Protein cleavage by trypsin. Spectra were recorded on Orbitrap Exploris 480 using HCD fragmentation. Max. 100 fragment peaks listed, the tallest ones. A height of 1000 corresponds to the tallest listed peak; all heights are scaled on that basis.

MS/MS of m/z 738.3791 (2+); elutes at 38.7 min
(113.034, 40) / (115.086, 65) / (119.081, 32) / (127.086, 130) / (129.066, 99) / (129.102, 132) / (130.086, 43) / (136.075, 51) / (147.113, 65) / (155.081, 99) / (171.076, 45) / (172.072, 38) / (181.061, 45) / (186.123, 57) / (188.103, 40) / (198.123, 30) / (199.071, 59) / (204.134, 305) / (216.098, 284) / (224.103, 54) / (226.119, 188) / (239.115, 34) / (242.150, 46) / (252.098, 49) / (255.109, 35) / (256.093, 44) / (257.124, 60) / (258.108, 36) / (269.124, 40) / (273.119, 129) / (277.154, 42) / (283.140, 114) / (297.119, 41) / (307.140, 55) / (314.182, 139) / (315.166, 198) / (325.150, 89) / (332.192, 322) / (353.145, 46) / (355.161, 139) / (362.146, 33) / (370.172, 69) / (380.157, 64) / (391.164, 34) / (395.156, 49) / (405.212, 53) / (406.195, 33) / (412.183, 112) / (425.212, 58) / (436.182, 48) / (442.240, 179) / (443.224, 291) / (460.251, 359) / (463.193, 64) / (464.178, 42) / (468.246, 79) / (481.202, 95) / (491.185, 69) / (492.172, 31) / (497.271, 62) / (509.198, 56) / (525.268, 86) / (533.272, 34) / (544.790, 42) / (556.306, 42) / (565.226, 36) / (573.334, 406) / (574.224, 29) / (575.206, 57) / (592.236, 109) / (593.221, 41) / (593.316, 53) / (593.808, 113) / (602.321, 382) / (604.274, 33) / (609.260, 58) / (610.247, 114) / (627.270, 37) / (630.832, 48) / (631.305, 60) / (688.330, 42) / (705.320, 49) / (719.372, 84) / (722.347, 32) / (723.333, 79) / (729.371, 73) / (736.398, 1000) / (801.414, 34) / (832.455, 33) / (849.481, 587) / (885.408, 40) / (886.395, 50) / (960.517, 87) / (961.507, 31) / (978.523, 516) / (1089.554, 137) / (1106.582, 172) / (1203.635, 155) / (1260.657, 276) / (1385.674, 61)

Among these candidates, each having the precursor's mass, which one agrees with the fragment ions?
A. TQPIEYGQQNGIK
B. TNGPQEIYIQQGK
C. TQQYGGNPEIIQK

Result: B, TNGPQEIYIQQGK.

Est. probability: 99%
Explained peaks: 736.40: y6 | 849.48: y7 | 978.52: y8 | 573.33: y5 | 602.32: y10++ | 460.25: y4 | 332.19: y3 | 204.13: y2 | 443.22: y4-NH3 | 216.10: b2 | 1260.66: y11 | 315.17: y3-NH3 | 226.12: PQ internal | 442.24: y4-H2O | 1106.58: y9 | 1203.64: y10 | 314.18: y3-H2O | 355.16: PQE internal | 1089.55: y9-NH3 | 129.10: y1-H2O | 127.09: GP-CO internal | 273.12: b3 | 283.14: GPQ internal | 610.25: b6-NH3 | 593.81: y10-NH3++ | 412.18: GPQE internal | 155.08: GP internal | 481.20: b5-NH3 | 960.52: y8-H2O | 719.37: y6-NH3 | 468.25: PQEI internal | 723.33: b7-NH3 | 729.37: p-H2O++ | 370.17: b4 | 147.11: y1 | 257.12: QQ internal | 631.31: PQEIY internal | 199.07: b2-NH3 | 609.26: b6-H2O | 186.12: y2-H2O | 593.32: y10-H2O++ | 405.21: YIQ internal | 136.08: Y immonium | 886.40: b8-NH3 | 630.83: y11++ | 242.15: IQ internal | 353.15: b4-NH3 | 256.09: b3-NH3 | 130.09: y1-NH3 | 277.15: IY internal | 544.79: y9-H2O++ | 556.31: y5-NH3 | 885.41: b8-H2O | 188.10: a2 | 269.12: NGP internal | 172.07: NG internal | 627.27: b6 | 258.11: QE internal | 255.11: b3-H2O | 533.27: YIQQ internal | 406.20: EIY internal | 832.46: y7-NH3 | 722.35: b7-H2O | 198.12: PQ-CO internal